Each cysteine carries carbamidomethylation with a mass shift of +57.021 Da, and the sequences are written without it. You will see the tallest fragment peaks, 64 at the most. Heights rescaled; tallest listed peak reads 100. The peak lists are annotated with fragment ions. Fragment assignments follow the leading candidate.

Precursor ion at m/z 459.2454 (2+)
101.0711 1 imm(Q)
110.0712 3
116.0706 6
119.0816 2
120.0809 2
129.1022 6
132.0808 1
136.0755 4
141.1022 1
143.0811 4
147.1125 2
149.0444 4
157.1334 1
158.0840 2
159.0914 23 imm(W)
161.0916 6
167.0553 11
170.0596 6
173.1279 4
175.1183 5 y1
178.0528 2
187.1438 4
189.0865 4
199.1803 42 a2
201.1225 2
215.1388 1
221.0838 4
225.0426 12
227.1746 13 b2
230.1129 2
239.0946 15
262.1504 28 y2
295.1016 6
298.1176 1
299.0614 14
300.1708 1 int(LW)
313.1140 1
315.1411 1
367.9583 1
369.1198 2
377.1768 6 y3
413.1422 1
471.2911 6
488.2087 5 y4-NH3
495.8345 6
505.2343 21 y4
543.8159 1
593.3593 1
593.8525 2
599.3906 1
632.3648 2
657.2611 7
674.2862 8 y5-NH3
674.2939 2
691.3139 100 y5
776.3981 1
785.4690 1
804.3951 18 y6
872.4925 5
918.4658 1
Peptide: LLWQDSR
How sure: confident
Chemical formula: C41H64N12O12
Monoisotopic mass: 916.4767 Da
Error: -0.5 ppm
Backbone bonds with an ion: 6 of 6
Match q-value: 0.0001
Source protein: Large ribosomal subunit protein uL4m (MRPL4, Q9BYD3)
Location: 273-279
Residues the ladder does not order: none

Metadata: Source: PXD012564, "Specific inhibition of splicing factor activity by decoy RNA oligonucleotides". organism=Homo sapiens. The sample was digested using trypsin. Instrument for these spectra: Q Exactive. Fragments with a clear isotope pattern were recalculated as singly charged ions.